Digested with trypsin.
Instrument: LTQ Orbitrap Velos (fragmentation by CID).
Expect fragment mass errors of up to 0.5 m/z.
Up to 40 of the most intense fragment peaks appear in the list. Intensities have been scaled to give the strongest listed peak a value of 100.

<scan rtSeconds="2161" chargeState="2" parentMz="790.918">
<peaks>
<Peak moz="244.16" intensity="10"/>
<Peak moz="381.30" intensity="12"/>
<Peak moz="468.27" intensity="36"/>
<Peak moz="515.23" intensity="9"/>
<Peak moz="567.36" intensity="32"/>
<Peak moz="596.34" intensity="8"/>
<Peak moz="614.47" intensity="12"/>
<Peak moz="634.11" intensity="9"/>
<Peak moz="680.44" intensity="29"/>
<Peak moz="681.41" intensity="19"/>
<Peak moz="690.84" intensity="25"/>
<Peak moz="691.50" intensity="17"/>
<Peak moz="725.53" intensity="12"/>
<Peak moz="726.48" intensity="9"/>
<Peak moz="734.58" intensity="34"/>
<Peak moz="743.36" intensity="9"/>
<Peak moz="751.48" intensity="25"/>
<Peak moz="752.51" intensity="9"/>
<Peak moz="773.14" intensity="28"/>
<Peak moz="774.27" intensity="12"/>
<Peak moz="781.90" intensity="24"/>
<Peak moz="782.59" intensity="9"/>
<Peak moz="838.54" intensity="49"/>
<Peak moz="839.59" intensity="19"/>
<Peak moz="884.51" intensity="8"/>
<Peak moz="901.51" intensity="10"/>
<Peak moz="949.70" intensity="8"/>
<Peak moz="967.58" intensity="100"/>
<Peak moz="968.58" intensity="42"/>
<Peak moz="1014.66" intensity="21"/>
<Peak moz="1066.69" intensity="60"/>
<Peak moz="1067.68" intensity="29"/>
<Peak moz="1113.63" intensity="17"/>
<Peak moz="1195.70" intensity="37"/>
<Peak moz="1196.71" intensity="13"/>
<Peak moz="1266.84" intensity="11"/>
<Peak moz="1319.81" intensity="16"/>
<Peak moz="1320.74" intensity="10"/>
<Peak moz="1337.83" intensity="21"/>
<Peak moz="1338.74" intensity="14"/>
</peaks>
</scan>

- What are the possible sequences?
  ISNAEVESALVSHPK
Conf.: secure, 99%

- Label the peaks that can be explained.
  y2 at 244.16, y3 at 381.30, y4 at 468.27, b5 at 515.23, y5 at 567.36, b6-H2O at 596.34, b6 at 614.47, y12^2+ at 634.11, y6 at 680.44, y13^2+ at 690.84, y14-H2O^2+ or b7-H2O at 725.53, y14^2+ at 734.58, b7 at 743.36, y7 at 751.48, y7 13C at 752.51, precursor-H2O^2+ at 781.90, y8 at 838.54, y8 13C at 839.59, b9-NH3 at 884.51, b9 at 901.51, y9 at 967.58, y9 13C at 968.58, b10 at 1014.66, y10 at 1066.69, y10 13C at 1067.68, b11 at 1113.63, y11 at 1195.70, y11 13C at 1196.71, y12 at 1266.84, b13-H2O at 1319.81, b13 at 1337.83, b13 13C at 1338.74

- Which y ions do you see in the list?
  y2, y3, y4, y5, y6, y7, y8, y9, y10, y11, y12, y13 and y14.

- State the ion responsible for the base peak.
  Peak m/z 967.58 -> y9: the last 9 residues (ESALVSHPK), charge 1+.

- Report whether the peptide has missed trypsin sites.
  No.